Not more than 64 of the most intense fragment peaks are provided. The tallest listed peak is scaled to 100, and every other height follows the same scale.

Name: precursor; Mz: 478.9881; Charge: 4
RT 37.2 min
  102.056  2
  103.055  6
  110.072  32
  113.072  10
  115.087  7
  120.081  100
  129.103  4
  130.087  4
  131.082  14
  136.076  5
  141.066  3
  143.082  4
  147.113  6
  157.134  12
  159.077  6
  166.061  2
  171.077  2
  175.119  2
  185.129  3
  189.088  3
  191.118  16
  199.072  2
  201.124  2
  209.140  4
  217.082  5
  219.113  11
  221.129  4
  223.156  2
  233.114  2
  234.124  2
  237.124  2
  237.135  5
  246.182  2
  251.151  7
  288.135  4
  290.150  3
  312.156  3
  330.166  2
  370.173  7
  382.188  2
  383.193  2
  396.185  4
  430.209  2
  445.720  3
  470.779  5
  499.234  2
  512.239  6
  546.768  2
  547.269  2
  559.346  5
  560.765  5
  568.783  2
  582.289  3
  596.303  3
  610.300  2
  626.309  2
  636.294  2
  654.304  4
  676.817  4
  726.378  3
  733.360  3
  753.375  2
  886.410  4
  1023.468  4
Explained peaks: imm(F) = 120.08, imm(H) = 110.07, int. FA-CO = 191.12, a2 = 131.08, int. AL-CO = 157.13, int. FA = 219.11, y3 = 370.17, int. AA-CO = 115.09, int. LH = 251.15, b2 = 159.08, y8^2 = 512.24, int. SE = 217.08, int. HV = 237.14, int. AA = 143.08, y7 = 886.41, y11^2 = 676.82, b3-H2O = 288.14, int. HV-CO = 209.14, y8 = 1023.47, b2-H2O = 141.07, int. AL = 185.13, int. FAA = 290.15, y12^2 = 733.36, int. SE-CO = 189.09, int. LSE-H2O = 312.16, y6 = 726.38, int. LS = 201.12, y9^2 = 568.78, int. LH-CO = 223.16, imm(E) = 102.06, int. SE-H2O = 199.07, y2 = 233.11, int. LSE = 330.17, b5-H2O = 430.21
Interpretation: GTFAALSELHC[Carbamidomethyl]DKLHVD
Match confidence: 0.99
Elemental formula: C83H129N23O27S | Calculated mass: 1911.9149 Da | Bond coverage: 9 of 16 | Stretches of unproven order: G1-T2, F3-A5, S7-E8, D12-L14, V16-D17

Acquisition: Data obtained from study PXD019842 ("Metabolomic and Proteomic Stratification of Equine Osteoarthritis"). The sample is from Equus caballus. Sample conditions: material: synovial fluid; extract: native (no depletion). Digestion protease: trypsin. The data come from Q Exactive.